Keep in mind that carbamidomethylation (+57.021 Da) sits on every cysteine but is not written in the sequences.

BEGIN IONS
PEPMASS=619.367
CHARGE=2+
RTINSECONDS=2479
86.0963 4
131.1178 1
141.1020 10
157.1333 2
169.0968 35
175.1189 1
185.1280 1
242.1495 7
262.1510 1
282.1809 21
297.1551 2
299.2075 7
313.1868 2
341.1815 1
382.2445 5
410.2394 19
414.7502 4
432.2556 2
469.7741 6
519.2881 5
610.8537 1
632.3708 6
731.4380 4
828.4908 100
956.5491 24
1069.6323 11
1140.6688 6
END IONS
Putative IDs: {"PAIQPVLSGLSR": 0.99}
Theoretical neutral mass: 1236.7190 Da
Matched intensity: 96%
Bonds covered: 10 of 11
Observed mass: 1236.719 Da
Order not fixed by the main ion series: G9-L10
Marked peaks: 828.4908: y8 | 169.0968: b2 | 956.5491: y9 | 282.1809: b3 | 410.2394: b4 | 1069.6323: y10 | 141.1020: a2 | 242.1495: internal-IQ | 469.7741: y9-H2O²⁺ | 1140.6688: y11 | 632.3708: y6 | 519.2881: y5 | 382.2445: a4 | 414.7502: y8²⁺ | 86.0963: imm L/I | 731.4380: y7 | 432.2556: y4 | 157.1333: internal-AI-CO | 313.1868: internal-AIQ | 175.1189: y1 | 185.1280: internal-AI | 610.8537: p-NH3²⁺ | 262.1510: y2

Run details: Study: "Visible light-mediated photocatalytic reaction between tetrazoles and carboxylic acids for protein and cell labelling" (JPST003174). Proteins were cut into peptides with trypsin. The data were collected using HCD fragmentation.